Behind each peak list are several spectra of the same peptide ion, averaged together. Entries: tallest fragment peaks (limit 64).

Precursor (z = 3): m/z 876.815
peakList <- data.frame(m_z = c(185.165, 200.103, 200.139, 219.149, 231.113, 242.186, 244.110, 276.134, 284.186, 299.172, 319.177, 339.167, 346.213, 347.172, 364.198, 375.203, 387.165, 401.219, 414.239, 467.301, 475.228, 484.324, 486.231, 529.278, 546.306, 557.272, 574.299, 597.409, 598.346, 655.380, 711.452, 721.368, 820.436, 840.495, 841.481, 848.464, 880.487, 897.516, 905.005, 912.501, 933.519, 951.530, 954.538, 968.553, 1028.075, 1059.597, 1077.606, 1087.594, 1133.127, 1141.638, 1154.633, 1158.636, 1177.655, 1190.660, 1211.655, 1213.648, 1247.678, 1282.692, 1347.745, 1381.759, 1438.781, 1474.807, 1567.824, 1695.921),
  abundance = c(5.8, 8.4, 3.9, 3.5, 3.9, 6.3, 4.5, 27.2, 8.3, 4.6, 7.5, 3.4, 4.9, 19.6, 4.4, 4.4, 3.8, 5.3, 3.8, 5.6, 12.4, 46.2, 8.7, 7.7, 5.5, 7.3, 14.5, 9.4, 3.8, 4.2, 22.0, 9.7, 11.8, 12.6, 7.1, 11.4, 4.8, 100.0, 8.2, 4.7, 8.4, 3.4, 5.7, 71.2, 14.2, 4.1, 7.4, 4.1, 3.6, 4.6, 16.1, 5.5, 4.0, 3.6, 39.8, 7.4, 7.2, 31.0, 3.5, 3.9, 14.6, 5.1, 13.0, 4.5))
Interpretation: AGFAQVFVLKEGVAGWAGENLPLVR, probability 99%
Theoretical neutral mass: 2627.4224 Da; Intensity explained: 85%; Bonds covered: 19 of 24; Protein: Uncharacterized protein YibN (yibN, P0AG27); Location: 117-141; Stretches of unproven order: A1-F3, P22-R25
Peak assignments: y8 (897.516), y9 (968.553), y4 (484.324), y11 (1211.655), y12 (1282.692), b3 (276.134), y6 (711.452), b4 (347.172), y10 (1154.633), y14 (1438.781), b6 (574.299), y19²⁺ (1028.075), y15 (1567.824), y7 (840.495), b5 (475.228), b8 (820.436), y16²⁺ (848.464), b7 (721.368), y5 (597.409), b9 (933.519), internal AQ (200.103), y17²⁺ (905.005), a4 (319.177), y20²⁺ (1077.606), b6-NH3 (557.272), b12 (1247.678), internal LK (242.186), y18²⁺ (954.538), y4-NH3 (467.301), a6 (546.306), b15 (1474.807), internal VFV (346.213), y8-NH3 (880.487), y21²⁺ (1141.638), internal AQV (299.172), internal GW (244.110), y16 (1695.921), internal QVF (375.203), y13 (1381.759), internal KEGV (414.239), b11 (1190.660), y21-NH3²⁺ (1133.127), y9-NH3 (951.530)

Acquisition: Derived from Escherichia coli. Fragmentation method: HCD.